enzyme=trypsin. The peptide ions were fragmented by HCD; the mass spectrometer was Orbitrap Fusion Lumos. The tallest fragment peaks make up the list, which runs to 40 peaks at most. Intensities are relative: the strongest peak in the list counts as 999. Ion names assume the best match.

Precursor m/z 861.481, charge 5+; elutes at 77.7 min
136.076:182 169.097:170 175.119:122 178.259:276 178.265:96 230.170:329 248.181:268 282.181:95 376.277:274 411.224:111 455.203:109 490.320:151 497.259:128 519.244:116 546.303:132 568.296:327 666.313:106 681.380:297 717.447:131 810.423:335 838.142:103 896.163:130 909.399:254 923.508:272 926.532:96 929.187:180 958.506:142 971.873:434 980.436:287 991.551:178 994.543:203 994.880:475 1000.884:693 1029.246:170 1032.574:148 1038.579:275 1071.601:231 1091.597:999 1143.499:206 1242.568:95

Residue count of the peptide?
Length: 32 residues.

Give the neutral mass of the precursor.
Using (m/z − 1.00728) × 5, the mass is 4302.369 Da.

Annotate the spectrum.
ion	m/z
y10+	1091.597
b20+++	1000.884
b19+++	971.873
y7+	810.423
whole tag	230.170
y5+	568.296
y6+	681.380
b6+	980.436
b21+++	1038.579
y8+	923.508
b5+	909.399
b22+++	1071.601
b7+	1143.499
y9+	994.543
Y immonium	136.076
b18+++	929.187
int PA	169.097
y10++	546.303
b17+++	896.163
y4+	497.259
y1+	175.119
b2+	519.244
int PALE	411.224
b3+	666.313
b15+++	838.142
int PAL	282.181
b8+	1242.568

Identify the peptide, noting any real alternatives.
[TMT6plex]-C[Carbamidomethyl]EFQDAYVLLSEK[TMT6plex]K[TMT6plex]ISSVQSIVPALEIANAHR
Chance of being right: 99%

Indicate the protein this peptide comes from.
60 kDa heat shock protein, mitochondrial (HSPD1, P18687), residues 237 to 268; number of other genes with the same peptide: 2.

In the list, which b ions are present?
b2, b3, b5, b6, b7, b8, b15, b17, b18, b19, b20, b21 and b22.

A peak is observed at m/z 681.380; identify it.
You are looking at y6+ at m/z 681.380, which corresponds to the last 6 residues (IANAHR), charge 1+.